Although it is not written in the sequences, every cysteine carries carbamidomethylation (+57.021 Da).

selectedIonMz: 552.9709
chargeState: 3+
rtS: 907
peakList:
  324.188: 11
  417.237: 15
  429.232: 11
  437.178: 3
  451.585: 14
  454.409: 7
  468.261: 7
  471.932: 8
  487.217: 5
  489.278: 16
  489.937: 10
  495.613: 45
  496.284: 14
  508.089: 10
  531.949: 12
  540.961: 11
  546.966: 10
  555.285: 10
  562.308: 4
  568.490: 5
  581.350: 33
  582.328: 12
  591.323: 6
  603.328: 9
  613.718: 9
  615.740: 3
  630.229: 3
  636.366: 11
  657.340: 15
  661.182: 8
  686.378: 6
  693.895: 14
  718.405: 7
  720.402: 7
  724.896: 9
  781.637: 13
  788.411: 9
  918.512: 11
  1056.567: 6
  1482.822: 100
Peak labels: y4 = 468.26 | y5 = 581.35 | y6 = 718.41 | y11 2+ = 636.37 | y13 = 1482.82 | b5 = 487.22 | parent-H2O 3+ = 546.97 | PNTNK internal = 555.29
Assignment: SSPNTNKPLHLGHVR
Probability correct: 0.85
Lower-ranked matches: other (0.15)
Calculated mass: 1655.8856 Da; From protein: Arginine--tRNA ligase (argS, A5FND6); Residues: 121-135; Species: Flavobacterium johnsoniae; Measured neutral mass: 1655.891 Da; Termini: one end was not made by the enzyme; Order taken from the database: P3-N4, N6-L9, G12-R15

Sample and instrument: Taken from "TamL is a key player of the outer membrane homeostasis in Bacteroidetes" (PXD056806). Species sampled: Flavobacterium johnsoniae. Digestion enzyme: trypsin. MS/MS acquired on timsTOF Pro.